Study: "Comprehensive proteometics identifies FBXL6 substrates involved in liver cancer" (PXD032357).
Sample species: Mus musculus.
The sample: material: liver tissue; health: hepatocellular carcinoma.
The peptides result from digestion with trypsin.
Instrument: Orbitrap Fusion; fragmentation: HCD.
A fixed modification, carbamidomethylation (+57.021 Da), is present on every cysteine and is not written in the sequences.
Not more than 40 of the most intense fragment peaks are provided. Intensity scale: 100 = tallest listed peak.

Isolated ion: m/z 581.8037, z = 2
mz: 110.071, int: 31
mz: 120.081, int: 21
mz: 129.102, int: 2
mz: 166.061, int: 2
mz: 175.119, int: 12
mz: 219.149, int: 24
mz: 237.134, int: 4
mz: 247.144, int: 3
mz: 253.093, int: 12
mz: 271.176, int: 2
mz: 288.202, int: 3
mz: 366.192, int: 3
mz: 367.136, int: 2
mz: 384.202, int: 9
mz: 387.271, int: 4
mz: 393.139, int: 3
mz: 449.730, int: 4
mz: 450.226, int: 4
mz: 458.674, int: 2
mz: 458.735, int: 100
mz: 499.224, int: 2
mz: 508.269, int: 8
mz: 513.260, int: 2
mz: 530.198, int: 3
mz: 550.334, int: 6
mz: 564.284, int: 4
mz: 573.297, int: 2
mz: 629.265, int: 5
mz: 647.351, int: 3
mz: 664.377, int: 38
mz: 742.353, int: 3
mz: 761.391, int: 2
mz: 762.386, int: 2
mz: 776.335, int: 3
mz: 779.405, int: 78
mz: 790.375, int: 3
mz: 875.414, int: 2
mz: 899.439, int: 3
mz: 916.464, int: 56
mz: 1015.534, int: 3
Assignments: 175.119 is y1 +R, 288.202 is y2 +I, 387.271 is y3 +V, 550.334 is y4 +Y, 664.377 is y5 +N, 779.405 is y6 +D, 916.464 is y7 +H, 458.735 is y7 2+, 1015.534 is y8 +V, 508.269 is y8 2+, 247.144 is b2 +FV, 384.202 is b3 +H, 776.335 is b6 +DNY, 271.176 is y2-NH3, 647.351 is y5-NH3, 761.391 is y6-H2O, 899.439 is y7-NH3, 449.730 is y7-H2O 2+, 450.226 is y7-NH3 2+, 366.192 is b3-H2O, 219.149 is a2, 237.134 is int. VH, 253.093 is int. HD, 367.136 is int. HDN, 393.139 is int. DNY, 530.198 is int. HDNY, 110.071 is imm(H), 120.081 is imm(F)
Ranking:
1. FVHDNYVIR (confidence 99%)
Mods: none; Formula: C54H79N15O14; Share of listed intensity explained: 94%; Taxon: Mus musculus; Residues the ladder does not order: none